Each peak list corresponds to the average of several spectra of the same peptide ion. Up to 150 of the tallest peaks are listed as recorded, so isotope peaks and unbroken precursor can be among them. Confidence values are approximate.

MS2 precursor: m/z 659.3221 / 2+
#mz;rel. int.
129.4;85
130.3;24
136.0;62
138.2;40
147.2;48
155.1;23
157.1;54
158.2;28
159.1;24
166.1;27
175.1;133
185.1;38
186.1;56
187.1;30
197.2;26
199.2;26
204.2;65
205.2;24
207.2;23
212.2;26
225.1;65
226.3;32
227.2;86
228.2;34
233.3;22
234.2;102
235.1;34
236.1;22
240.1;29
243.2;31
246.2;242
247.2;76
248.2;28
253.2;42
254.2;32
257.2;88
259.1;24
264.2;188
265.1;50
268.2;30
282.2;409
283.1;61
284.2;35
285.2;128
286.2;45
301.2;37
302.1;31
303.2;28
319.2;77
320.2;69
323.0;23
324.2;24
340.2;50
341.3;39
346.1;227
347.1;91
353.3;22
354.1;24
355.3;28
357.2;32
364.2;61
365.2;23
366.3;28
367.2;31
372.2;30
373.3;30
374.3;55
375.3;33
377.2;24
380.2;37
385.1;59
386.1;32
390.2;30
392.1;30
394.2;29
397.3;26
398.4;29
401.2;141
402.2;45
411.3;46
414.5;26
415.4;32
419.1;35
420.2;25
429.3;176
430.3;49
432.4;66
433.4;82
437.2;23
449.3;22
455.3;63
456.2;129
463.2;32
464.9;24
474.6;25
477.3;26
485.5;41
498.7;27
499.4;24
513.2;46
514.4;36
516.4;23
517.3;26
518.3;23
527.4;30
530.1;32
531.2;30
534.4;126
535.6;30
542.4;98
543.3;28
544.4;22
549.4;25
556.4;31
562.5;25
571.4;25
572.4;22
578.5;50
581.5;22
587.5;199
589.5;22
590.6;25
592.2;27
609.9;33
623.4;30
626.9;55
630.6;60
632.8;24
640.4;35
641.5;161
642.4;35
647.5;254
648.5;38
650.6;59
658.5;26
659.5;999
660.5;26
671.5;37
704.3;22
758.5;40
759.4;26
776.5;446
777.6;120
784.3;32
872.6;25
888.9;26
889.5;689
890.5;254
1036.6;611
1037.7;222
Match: GSHFIELC[Carbamidomethyl]AQR (prob. 99%)
Modifications: carbamidomethylation on C8
Chemical formula: C56H88N18O17S
Order not shown by the fragments: G1-S2, A9-Q10
Explained peaks: 175.1 [y1], 374.3 [y3], 534.4 [y4], 647.5 [y5], 776.5 [y6], 889.5 [y7], 1036.6 [y8], 587.5 [y9(2+)], 282.2 [b3], 429.3 [b4], 542.4 [b5], 671.5 [b6], 285.2 [y2-18], 357.2 [y3-17], 517.3 [y4-17], 264.2 [b3-18], 411.3 [b4-18], 401.2 [a4], 650.6 [precursor-18(2+)], 430.3 [b4 isotope], 543.3 [b5 isotope], 648.5 [y5 isotope], 777.6 [y6 isotope], 890.5 [y7 isotope], 1037.7 [y8 isotope]

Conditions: The sample was prepared from Zea mays. Frag. method: HCD. MS2 resolution: low (0.5 m/z tolerance).